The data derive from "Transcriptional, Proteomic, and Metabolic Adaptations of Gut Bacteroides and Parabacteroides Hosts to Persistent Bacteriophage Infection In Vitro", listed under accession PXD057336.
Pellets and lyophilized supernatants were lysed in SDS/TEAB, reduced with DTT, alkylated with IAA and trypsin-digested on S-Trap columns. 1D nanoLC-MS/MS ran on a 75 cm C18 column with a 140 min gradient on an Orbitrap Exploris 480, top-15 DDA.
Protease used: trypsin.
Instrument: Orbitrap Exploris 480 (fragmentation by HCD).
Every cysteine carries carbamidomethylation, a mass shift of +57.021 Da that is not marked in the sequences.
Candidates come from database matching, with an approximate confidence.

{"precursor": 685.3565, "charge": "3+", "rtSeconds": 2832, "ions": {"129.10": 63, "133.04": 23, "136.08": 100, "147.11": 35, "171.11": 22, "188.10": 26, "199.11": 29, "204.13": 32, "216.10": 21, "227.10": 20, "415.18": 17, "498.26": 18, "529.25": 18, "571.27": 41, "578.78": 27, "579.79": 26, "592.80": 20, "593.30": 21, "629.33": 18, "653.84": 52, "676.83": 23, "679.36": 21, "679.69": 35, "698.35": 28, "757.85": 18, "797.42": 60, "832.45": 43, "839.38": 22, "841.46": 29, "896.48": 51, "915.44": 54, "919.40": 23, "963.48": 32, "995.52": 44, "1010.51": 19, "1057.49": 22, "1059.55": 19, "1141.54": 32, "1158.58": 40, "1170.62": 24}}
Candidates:
#1 KPTDGAAGVVYYTDKNVAGK 90%
Mods: none
Molecular formula: C91H144N24O30
Theoretical neutral mass: 2053.0480 Da
Precursor error: -0.2 ppm
Share of listed intensity explained: 58%
Neutral mass: 2053.048 Da
Order not shown by the fragments: P2-G8, T13-A18
Interpreted peaks:
129.10	y1-H2O
136.08	immonium Y
147.11	y1
171.11	int. VA
199.11	int. PT
204.13	y2
498.26	y9^2
571.27	y10-NH3^2
579.79	y10^2
629.33	y11^2
679.69	precursor-NH3^3
698.35	b8
797.42	b9
832.45	y8
896.48	b10
963.48	y19^2
995.52	y9
1059.55	b11
1158.58	y10